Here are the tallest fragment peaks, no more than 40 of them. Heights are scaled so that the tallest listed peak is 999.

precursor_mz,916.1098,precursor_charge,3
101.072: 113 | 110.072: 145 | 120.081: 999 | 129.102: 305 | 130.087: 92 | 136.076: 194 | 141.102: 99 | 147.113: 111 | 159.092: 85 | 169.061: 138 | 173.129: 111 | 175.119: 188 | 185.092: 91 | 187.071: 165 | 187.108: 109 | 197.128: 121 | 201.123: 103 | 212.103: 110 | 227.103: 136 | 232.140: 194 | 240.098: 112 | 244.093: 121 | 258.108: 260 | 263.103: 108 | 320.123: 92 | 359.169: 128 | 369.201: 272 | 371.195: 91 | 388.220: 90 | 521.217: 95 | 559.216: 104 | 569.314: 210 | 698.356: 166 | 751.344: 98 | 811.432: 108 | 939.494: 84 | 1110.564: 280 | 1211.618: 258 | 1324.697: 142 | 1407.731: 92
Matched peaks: y1 +R = 175.12, y2 +G = 232.14, y3 +H = 369.20, y5 +TV = 569.31, y6 +E = 698.36, y7 +L = 811.43, y8 +Q = 939.49, y10 +GN = 1110.56, y11 +T = 1211.62, y12 +L = 1324.70, b2 +EG = 187.07, b3 +A = 258.11, y13-CH4SO = 1407.73, b2-H2O = 169.06, b3-H2O = 240.10, b6-H2O = 559.22, int TV-CO = 173.13, int SV = 187.11, int TV = 201.12, int DGA = 244.09, int FD = 263.10, int FDG = 320.12, int QEL = 371.20, immonium Q = 101.07, immonium H = 110.07, immonium F = 120.08
Proposed peptides:
1) EGAFDGAASVQELM(+15.99)LTGNQLETVHGR	high, 90%
Precursor mass error: +1.7 ppm
Backbone bonds with an ion: 12 of 25
Protein match: Slit homolog 3 protein (SLIT3, O75094)
Location: 574-599
Organism: Homo sapiens

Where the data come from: The analysed material came from Homo sapiens. The sample: material: primary fibroblasts; treatment: untreated control; extract: nuclear protein fraction; method: LC-MS/MS Q Exactive, data-dependent, label-free. The digesting enzyme was trypsin. Fragmentation used: HCD.